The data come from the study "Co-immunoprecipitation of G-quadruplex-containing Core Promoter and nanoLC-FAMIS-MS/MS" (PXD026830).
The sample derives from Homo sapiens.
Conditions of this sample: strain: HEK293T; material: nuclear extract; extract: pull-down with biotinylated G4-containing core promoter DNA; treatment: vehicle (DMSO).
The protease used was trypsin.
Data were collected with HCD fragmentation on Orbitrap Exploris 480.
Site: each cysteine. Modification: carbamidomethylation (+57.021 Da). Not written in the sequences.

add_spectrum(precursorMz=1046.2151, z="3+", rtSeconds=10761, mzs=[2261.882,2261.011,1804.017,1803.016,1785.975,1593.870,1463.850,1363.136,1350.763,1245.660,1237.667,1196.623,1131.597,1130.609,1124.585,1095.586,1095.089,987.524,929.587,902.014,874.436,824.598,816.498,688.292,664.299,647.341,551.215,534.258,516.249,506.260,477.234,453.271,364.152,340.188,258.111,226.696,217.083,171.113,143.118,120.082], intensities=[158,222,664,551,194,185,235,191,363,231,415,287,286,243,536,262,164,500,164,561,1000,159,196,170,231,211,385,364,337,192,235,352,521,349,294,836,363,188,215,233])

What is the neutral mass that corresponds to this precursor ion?
3135.623 Da, obtained as 3 × (m/z − 1.00728).

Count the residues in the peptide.
28 residues.

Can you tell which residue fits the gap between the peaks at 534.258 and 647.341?
A difference of 113.083 is observed; it matches leucine or isoleucine (L/I), residue mass 113.084.

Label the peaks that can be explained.
874.44 → y7
1804.02 → y15 iso1
902.01 → y15(2+)
1803.02 → y15
1124.59 → y9
364.15 → int. SEF
987.52 → y8
1237.67 → y10
551.22 → y4
534.26 → b5
217.08 → int. SE
1350.76 → y11
453.27 → int. PLEI
340.19 → int. EPL
516.25 → b5-H2O
258.11 → int. AAD
1095.59 → y19(2+) iso1
1130.61 → y20(2+)
477.23 → int. ISEF
1463.85 → y12
120.08 → immonium F
664.30 → y5
1245.66 → y22(2+)
143.12 → a2
647.34 → b6
1785.98 → y15-NH3
506.26 → a5
171.11 → b2
1095.09 → y19(2+)

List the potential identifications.
GISEFIVMAADAEPLEIILHLPLLCEDK, probability 0.99